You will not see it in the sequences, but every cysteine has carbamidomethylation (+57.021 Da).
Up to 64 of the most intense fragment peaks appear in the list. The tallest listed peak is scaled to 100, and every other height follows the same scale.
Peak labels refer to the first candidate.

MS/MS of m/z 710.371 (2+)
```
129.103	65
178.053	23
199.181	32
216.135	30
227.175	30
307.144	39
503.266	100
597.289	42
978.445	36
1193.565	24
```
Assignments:
- y2 +CK, 307.144
- y4 +PV, 503.266
- y8, 978.445
- y10 +SK, 1193.565
- y10++, 597.289
- b2 +LL, 227.175
- y1-H2O, 129.103
- a2, 199.181
- int. SK, 216.135
Assignment: LLSKNETMPVCK, probability 90%
Modified residues: only the fixed ones; Monoisotopic mass: 1418.7262 Da; Bonds covered: 4 of 11; Order taken from the database: S3-K4, N5-M8, P9-V10, C11-K12

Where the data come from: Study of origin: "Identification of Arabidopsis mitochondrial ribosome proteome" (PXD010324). The sample material stems from Arabidopsis thaliana. The study defines the protein composition of the Arabidopsis mitochondrial ribosome. Mitoribosomes were immunopurified from flower mitochondria of an rPPR1-HA line under different KCl concentrations, in triplicate. Monosomes from wild-type cell-culture mitochondria were also separated on sucrose gradients. Proteolysis was carried out with trypsin. The instrument in this experiment was Q Exactive.